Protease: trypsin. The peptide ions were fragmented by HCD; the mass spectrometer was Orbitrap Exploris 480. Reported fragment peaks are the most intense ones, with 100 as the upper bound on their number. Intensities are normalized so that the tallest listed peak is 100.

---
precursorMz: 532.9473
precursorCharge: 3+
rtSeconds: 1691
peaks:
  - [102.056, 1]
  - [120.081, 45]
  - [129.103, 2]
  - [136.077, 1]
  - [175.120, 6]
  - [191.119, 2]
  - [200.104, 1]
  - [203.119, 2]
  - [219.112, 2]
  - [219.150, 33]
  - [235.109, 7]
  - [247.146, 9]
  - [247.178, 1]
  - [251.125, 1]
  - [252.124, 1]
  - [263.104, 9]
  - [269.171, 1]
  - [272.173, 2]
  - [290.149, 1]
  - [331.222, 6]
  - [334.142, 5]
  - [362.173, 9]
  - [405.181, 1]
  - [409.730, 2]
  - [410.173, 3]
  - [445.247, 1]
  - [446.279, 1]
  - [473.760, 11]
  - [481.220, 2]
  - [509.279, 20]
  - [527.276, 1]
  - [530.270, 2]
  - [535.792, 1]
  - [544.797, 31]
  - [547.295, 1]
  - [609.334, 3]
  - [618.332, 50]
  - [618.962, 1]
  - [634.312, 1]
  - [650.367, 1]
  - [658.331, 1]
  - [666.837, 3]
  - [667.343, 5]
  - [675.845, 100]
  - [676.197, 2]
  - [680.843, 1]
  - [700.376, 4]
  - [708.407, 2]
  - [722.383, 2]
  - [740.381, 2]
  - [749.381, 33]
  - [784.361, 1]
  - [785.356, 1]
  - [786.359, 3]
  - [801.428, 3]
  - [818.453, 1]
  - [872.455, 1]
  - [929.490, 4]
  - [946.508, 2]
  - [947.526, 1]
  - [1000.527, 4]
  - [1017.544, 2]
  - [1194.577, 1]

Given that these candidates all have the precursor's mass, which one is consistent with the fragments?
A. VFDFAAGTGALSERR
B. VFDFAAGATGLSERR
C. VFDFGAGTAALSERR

Choose B, VFDFAAGATGLSERR.

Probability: 99%
Ion assignments:
mz,ion
175.120,y1 +R
331.222,y2 +R
547.295,y4 +SE
818.453,y7 +TGL
409.730,y7^2
445.247,y8^2 +A
946.508,y9 +G
473.760,y9^2
1017.544,y10 +A
509.279,y10^2
544.797,y11^2 +A
618.332,y12^2 +F
675.845,y13^2 +D
749.381,y14^2 +F
247.146,b2 +VF
362.173,b3 +D
530.270,y4-NH3
700.376,y6-NH3
801.428,y7-NH3
872.455,y8-NH3
929.490,y9-NH3
1000.527,y10-NH3
535.792,y11-H2O^2
666.837,y13-H2O^2
740.381,y14-H2O^2
219.150,a2
191.119,internal-FA-CO
200.104,internal-AAG
219.112,internal-FA
235.109,internal-FD-CO
263.104,internal-FD
290.149,internal-FAA
334.142,internal-DFA
405.181,internal-DFAA
410.173,internal-FDF
102.056,Imm-E
120.081,Imm-F